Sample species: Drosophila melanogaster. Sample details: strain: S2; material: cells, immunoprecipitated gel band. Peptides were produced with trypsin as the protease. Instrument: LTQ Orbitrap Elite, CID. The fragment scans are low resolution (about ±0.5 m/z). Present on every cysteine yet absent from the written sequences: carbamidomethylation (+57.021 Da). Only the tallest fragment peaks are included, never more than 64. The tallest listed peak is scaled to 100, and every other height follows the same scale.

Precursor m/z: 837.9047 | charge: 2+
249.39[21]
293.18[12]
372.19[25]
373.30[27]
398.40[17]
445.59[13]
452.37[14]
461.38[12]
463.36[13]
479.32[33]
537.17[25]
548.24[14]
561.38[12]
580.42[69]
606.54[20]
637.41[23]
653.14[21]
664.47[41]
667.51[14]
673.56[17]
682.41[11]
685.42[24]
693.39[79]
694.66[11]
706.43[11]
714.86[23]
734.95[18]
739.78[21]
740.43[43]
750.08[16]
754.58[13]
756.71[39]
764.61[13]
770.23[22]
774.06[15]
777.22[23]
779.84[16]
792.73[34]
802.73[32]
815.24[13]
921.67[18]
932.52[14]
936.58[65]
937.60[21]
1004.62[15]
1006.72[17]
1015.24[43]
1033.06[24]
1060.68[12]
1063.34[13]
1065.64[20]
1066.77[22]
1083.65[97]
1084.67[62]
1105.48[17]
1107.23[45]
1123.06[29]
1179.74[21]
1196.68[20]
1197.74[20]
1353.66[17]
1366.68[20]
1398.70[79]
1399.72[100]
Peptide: YISDIFNELEEFR (very high)
Mods: none; Molecular formula: C77H111N17O25; Theoretical neutral mass: 1673.7937 Da; Mass error: +0.7 ppm; Share of listed intensity explained: 37%; Cleavages seen: 8 of 12; Taxon: Drosophila melanogaster; Stretches of unproven order: S3-D4, N7-E8, F12-R13
Assigned peaks: 249.39: a2, 461.38: b4-H2O, 479.32: b4, 580.42: y4, 693.39: y5, 756.71: y12++, 936.58: y7, 937.60: y7 iso1, 1065.64: y8-H2O, 1083.65: y8, 1084.67: y8 iso1, 1196.68: y9, 1353.66: b11, 1398.70: y11